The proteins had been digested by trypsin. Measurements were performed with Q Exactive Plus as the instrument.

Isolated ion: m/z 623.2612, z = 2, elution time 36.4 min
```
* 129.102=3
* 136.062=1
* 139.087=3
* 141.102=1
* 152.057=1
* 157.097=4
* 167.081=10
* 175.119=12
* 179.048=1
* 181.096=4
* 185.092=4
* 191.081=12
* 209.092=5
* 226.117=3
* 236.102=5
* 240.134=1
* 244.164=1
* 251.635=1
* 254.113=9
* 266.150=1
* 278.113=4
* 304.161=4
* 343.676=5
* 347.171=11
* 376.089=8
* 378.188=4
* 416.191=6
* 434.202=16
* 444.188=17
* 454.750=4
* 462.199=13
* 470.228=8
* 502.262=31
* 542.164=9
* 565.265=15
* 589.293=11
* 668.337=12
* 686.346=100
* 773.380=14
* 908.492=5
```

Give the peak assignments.
y1 = 175.12; y2 = 304.16; y4 = 502.26; y5 = 589.29; y6 = 686.35; y6++ = 343.68; y7 = 773.38; b2 = 209.09; b3 = 376.09; y6-H2O = 668.34; y7-H2O++ = 378.19; y9-H3PO4++ = 470.23; b2-H2O = 191.08; b3-H3PO4 = 278.11; b5-H3PO4 = 462.20; b5-H2O = 542.16; a2 = 181.10; PS-CO internal = 157.10; PS-H2O internal = 167.08; PS internal = 185.09

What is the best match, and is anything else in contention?
(pyro)-QPS(ph)PSPSPTER
Chance of being right: 98%

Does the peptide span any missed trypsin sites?
It has none.

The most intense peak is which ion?
The annotation at m/z 686.346 is y6, which stands for the last 6 residues (PSPTER), charge 1+.

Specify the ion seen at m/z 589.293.
mz=589.293; ion=y5; description=the last 5 residues (SPTER), charge 1+